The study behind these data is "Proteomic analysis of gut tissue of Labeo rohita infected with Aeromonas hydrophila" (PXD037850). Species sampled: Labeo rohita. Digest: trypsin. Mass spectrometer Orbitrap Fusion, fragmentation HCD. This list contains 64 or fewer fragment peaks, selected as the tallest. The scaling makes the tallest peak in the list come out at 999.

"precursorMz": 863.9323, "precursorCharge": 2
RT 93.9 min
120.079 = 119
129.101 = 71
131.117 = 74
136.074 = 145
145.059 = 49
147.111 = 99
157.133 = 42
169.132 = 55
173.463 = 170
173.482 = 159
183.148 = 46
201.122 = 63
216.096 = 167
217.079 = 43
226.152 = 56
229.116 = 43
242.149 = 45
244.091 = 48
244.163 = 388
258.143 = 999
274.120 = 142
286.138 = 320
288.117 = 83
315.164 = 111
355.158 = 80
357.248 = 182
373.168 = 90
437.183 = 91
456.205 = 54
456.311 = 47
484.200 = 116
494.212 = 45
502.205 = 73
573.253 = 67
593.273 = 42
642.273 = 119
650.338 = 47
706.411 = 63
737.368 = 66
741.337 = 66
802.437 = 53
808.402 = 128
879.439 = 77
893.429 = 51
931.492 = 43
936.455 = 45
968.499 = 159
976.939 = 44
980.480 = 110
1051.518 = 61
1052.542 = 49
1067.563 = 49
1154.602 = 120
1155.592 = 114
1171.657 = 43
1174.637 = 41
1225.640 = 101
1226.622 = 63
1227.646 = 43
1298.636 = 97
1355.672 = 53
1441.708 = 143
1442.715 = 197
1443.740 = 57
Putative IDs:
#1 [Carbamidomethyl]-DISEASVFDSYVLPK [60%]
#2 D[Carbamidomethyl]ISEASVFDSYVLPK [10%]
Too few site-determining ions to place the modification firmly.
Annotated peaks (first sequence):
120.079  Imm-F
129.101  y1-H2O
136.074  Imm-Y
145.059  a1
147.111  y1
201.122  internal-IS
217.079  internal-SE
226.152  y2-H2O
244.163  y2
258.143  a2
286.138  b2
288.117  internal-SEA
355.158  b3-H2O
357.248  y3
373.168  b3
456.311  y4
484.200  b4-H2O
502.205  b4
573.253  b5
642.273  b6-H2O
706.411  y6
741.337  b7-H2O
968.499  y8
1067.563  y9
1154.602  y10
1225.640  y11
1441.708  y13
1442.715  y13 13C